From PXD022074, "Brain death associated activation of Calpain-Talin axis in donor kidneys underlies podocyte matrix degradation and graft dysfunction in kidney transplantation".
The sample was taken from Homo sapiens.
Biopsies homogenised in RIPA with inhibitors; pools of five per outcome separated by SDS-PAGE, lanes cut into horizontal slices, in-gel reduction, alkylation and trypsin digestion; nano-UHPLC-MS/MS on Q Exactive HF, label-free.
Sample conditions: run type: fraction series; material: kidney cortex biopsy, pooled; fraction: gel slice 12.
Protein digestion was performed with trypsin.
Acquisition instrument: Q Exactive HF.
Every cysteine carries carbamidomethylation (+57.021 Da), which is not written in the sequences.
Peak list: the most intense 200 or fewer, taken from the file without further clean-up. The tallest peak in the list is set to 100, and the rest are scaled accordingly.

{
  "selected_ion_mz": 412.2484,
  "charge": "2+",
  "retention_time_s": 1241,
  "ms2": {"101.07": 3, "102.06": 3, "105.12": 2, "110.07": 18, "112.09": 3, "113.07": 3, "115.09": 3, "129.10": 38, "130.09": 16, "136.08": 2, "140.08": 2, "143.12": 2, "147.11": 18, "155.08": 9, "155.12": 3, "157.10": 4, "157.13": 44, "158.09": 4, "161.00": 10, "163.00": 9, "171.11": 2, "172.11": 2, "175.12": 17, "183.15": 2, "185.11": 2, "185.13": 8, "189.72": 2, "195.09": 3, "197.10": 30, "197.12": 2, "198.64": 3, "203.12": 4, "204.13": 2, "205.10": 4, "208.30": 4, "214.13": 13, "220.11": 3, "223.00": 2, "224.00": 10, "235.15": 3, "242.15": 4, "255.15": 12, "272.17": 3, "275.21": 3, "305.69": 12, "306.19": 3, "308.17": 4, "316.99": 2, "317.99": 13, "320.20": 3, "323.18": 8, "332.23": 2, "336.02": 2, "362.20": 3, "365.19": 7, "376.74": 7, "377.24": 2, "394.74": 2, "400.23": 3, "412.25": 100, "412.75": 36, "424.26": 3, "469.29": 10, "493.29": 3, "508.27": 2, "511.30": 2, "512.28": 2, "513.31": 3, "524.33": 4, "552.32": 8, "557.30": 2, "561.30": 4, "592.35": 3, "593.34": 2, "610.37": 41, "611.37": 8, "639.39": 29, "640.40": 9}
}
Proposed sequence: GRPLQPR (0.99)
Mods: none | Backbone bonds with an ion: 5 of 6 | Order not shown by the fragments: G1-R2
Annotation: imm. Q 101.07 | imm. R-NH3 112.09 | y1-NH3 158.09 | y1 175.12 | b2-NH3 197.10 | b2 214.13 | y2-NH3 255.15 | y2 272.17 | y5++ 305.69 | y5++ isotope 306.19 | y3 400.23 | precursor++ 412.25 | precursor++ isotope 412.75 | b4 424.26 | y4 513.31 | a5 524.33 | b5 552.32 | y5-NH3 593.34 | y5 610.37 | y5 isotope 611.37